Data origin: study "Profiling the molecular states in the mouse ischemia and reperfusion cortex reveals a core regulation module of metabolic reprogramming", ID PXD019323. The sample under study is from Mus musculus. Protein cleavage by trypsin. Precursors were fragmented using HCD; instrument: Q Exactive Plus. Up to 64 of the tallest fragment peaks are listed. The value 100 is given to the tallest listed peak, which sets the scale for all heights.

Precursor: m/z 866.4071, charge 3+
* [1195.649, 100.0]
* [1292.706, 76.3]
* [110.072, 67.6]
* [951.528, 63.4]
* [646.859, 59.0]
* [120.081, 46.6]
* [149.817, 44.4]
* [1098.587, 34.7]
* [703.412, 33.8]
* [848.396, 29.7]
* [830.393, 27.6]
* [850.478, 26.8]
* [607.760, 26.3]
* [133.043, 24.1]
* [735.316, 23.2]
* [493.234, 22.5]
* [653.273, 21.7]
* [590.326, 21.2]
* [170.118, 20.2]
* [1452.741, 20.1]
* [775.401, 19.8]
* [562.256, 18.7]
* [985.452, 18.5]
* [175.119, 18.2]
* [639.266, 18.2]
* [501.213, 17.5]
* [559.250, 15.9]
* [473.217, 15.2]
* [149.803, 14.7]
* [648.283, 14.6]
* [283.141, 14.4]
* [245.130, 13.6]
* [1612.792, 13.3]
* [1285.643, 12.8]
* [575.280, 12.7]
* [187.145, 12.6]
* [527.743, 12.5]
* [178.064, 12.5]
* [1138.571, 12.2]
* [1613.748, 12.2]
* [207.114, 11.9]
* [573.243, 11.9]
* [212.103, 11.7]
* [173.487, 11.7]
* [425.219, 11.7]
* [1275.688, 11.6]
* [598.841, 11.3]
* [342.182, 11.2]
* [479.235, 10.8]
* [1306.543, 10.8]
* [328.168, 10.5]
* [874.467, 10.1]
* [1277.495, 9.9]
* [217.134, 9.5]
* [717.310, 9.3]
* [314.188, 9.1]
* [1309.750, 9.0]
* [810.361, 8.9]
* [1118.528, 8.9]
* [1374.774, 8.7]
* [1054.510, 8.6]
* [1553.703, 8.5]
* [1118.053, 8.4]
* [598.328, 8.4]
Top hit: FSEHFSIHC(cam)C(cam)PPFTFLNSK(hib)R 0.90
Modified residues: carbamidomethylation on C9, carbamidomethylation on C10 and hydroxyisobutyrylation on K19
Monoisotopic mass: 2596.1991 Da
Precursor mass error: +0.1 ppm
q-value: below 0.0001
From protein: Myelin-associated oligodendrocyte basic protein (Mobp, Q9D2P8)
Location: 18-37
Observed mass: 2596.199 Da
Order not shown by the fragments: F1-H4, N17-K19
Annotated peaks: 175.119 = y1, 590.326 = y4, 703.412 = y5, 850.478 = y6, 951.528 = y7, 1098.587 = y8, 1195.649 = y9, 598.328 = y9(2+), 1292.706 = y10, 646.859 = y10(2+), 1452.741 = y11, 1612.792 = y12, 501.213 = b4, 648.283 = b5, 735.316 = b6, 848.396 = b7, 985.452 = b8, 493.234 = b8(2+), 573.243 = b9(2+), 653.273 = b10(2+), 1275.688 = y10-NH3, 717.310 = b6-H2O, 830.393 = b7-H2O, 207.114 = a2, 473.217 = a4, 217.134 = int PF-CO, 245.130 = int PF, 342.182 = int PPF, 110.072 = imm. H, 120.081 = imm. F, 133.043 = imm. C(cam)